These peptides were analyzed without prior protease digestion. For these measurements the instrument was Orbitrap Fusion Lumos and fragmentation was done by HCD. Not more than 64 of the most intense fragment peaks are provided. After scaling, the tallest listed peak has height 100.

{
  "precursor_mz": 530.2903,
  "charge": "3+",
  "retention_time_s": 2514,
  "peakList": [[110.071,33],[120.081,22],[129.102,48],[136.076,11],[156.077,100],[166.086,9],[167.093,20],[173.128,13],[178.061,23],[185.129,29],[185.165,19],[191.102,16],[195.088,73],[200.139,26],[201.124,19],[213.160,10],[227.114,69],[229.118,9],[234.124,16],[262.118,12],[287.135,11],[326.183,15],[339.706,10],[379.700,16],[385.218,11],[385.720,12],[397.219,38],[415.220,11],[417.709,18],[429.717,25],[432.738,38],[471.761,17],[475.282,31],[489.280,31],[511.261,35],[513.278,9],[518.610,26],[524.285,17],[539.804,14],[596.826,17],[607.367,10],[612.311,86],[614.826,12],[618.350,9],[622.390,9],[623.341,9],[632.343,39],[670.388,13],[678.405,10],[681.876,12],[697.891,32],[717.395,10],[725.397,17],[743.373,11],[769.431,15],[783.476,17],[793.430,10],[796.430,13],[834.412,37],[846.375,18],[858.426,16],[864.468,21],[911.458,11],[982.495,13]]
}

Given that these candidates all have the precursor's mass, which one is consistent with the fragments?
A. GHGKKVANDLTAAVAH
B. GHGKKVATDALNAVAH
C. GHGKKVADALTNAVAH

Option C: GHGKKVADALTNAVAH. How many b and y ions does each candidate match? 15 for A, 17 for B and 24 for C.

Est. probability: 99%
Peak labels: 110.071 [imm. H], 156.077 [y(1)], 167.093 [a(2)], 185.129 [AL internal], 195.088 [b(2)], 227.114 [y(2)], 287.135 [TNA internal], 326.183 [y(3)], 339.706 [b(7)²⁺], 397.219 [y(4)], 432.738 [b(9)²⁺], 489.280 [b(10)²⁺], 511.261 [y(5)], 524.285 [precursor-H2O³⁺], 539.804 [b(11)²⁺], 596.826 [b(12)²⁺], 607.367 [b(6)], 612.311 [y(6)], 623.341 [b(13)-H2O²⁺], 632.343 [b(13)²⁺], 678.405 [b(7)], 681.876 [b(14)²⁺], 697.891 [y(14)²⁺], 717.395 [b(15)²⁺], 725.397 [y(7)], 793.430 [b(8)], 796.430 [y(8)], 864.468 [b(9)], 911.458 [y(9)], 982.495 [y(10)]